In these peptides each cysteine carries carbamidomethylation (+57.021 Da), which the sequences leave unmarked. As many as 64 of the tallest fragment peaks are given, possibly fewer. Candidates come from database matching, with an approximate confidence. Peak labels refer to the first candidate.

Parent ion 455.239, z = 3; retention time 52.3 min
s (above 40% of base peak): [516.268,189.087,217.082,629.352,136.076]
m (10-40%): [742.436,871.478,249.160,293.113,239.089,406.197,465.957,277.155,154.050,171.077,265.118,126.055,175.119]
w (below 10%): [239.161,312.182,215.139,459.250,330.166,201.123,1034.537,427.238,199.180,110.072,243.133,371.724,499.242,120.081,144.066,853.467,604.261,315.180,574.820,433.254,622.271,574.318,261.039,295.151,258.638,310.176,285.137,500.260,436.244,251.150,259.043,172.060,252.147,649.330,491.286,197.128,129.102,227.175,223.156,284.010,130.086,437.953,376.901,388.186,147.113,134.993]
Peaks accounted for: y1 +R (175.12); y2 +H (312.18); y3 +F (459.25); y4 +G (516.27); y4^2 (258.64); y5 +I (629.35); y5^2 (315.18); y6 +L (742.44); y6^2 (371.72); y7 +E (871.48); y7^2 (436.24); y8 +Y (1034.54); y9^2 +L (574.32); b2 +SE (217.08); b3 +L (330.17); b5 +YE (622.27); y2-NH3 (295.15); y4-NH3 (499.24); y7-H2O (853.47); y7-H2O^2 (427.24); b5-H2O (604.26); a2 (189.09); int. LI-CO (199.18); int. EL-CO (215.14); int. LI (227.18); int. EL (243.13); int. LY-CO (249.16); int. YE-CO (265.12); int. LY (277.16); int. FH (285.14); int. YE (293.11); int. ELY-H2O (388.19); int. ELY (406.20); imm H (110.07); imm F (120.08); imm Y (136.08); y9^2+i (574.82)
Best hit: SELYELIGFHR [firm]
Modified residues: none; Molecular formula: C63H94N16O18; Intensity explained: 79%; Bond coverage: 9 of 10; Species: Homo sapiens; Order not shown by the fragments: S1-E2

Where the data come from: Source organism: Homo sapiens. The technique used to fragment the peptides was HCD.